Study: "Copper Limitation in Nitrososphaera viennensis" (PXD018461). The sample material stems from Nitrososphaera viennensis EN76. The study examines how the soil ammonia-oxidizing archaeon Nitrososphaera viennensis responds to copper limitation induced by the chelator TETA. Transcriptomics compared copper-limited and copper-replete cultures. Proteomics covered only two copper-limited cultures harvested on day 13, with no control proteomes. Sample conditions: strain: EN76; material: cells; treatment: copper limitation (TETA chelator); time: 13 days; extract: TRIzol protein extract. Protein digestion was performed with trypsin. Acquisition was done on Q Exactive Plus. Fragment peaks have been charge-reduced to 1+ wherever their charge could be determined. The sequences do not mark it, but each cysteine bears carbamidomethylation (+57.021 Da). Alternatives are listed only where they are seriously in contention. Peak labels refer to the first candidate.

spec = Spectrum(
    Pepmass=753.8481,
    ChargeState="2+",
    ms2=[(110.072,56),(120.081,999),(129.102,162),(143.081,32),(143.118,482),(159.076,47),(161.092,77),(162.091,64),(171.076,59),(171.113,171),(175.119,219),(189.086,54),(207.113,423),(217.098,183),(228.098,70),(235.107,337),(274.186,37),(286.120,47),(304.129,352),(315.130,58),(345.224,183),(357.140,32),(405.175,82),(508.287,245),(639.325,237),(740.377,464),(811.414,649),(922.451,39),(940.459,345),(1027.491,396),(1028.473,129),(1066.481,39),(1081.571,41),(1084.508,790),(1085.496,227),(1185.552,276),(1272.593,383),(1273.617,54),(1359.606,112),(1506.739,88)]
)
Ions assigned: 175.119 y1 +R; 274.186 y2 +V; 345.224 y3 +A; 508.287 y4 +Y; 639.325 y5 +M; 740.377 y6 +T; 811.414 y7 +A; 940.459 y8 +E; 1027.491 y9 +S; 1084.508 y10 +G; 1185.552 y11 +T; 1272.593 y12 +S; 1359.606 y13 +S; 235.107 b2 +FS; 922.451 y8-H2O; 1066.481 y10-H2O; 217.098 b2-H2O; 304.129 b3-H2O; 405.175 b4-H2O; 207.113 a2; 143.118 internal AV-CO; 159.076 internal TG; 161.092 internal ST-CO; 171.076 internal ST-H2O; 171.113 internal AV; 189.086 internal ST; 120.081 immonium F
Putative peptide: FSSTGSEATMYAVR
Certainty: 0.99
Modified residues: none; Elemental formula: C64H99N17O23S; Precursor mass error: -0.3 ppm; Matched intensity: 88%; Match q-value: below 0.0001; Protein: Glutamate-1-semialdehyde 2,1-aminomutase (hemL1, A0A060HG29); Location: 123-136; Order not shown by the fragments: none